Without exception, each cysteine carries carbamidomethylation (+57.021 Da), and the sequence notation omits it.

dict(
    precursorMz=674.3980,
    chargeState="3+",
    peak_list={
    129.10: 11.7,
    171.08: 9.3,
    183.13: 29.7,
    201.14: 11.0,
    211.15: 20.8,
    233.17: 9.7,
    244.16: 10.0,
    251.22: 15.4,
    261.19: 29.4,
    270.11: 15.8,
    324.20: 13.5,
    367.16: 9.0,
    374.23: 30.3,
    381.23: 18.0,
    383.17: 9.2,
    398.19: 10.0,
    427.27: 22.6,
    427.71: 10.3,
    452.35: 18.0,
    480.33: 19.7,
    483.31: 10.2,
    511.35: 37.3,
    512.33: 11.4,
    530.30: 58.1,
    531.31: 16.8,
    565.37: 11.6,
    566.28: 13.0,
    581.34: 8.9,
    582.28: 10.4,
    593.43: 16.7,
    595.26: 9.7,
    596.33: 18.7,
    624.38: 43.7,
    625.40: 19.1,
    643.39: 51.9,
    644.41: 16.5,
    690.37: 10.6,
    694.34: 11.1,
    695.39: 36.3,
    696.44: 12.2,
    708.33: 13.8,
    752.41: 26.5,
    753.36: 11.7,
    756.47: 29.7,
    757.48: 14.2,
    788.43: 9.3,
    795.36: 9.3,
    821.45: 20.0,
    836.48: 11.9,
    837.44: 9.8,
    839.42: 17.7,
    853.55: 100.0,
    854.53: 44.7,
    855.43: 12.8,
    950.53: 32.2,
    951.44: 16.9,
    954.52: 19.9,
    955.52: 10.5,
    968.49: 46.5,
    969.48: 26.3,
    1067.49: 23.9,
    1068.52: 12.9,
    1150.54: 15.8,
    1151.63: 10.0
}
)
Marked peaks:
- 129.10: y1-H2O
- 233.17: a2
- 244.16: y2-NH3 or b2-NH3
- 261.19: b2 or y2
- 374.23: y3 or b3
- 427.27: y8++
- 483.31: a4
- 511.35: b4
- 530.30: y5
- 531.31: y5 isotope
- 596.33: a5
- 624.38: b5
- 643.39: y6
- 644.41: y6 isotope
- 690.37: b13++ or y14-H2O++
- 695.39: b6
- 696.44: b6 isotope
- 752.41: b7
- 753.36: b7 isotope
- 756.47: y7
- 757.48: y7 isotope
- 821.45: b8-H2O
- 836.48: y8-NH3
- 839.42: b8
- 853.55: y8
- 854.53: y8 isotope
- 950.53: b9-H2O
- 951.44: b9-H2O isotope
- 954.52: y9 or y18++
- 968.49: b9
- 969.48: b9 isotope
- 1067.49: b10
- 1068.52: b10 isotope
Sequence: LFIHLAGSEVTPLLGVLNK
Assignment confidence: 99%
Formula: C95H157N23O25
Theoretical neutral mass: 2020.1721 Da
Precursor mass error: +0.0 ppm
Share of listed intensity explained: 68%
Source protein: DUF1517 domain-containing protein (Tery_0575, Q118Q4)
Location: 22-40
Observed mass: 2020.172 Da

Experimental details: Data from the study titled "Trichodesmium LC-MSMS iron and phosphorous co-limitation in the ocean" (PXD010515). Organism of origin: Trichodesmium erythraeum IMS101. Sample conditions: strain: IMS101. The digest was prepared with trypsin. Instrument of acquisition: Orbitrap Fusion. MS2 resolution: low (0.5 m/z tolerance).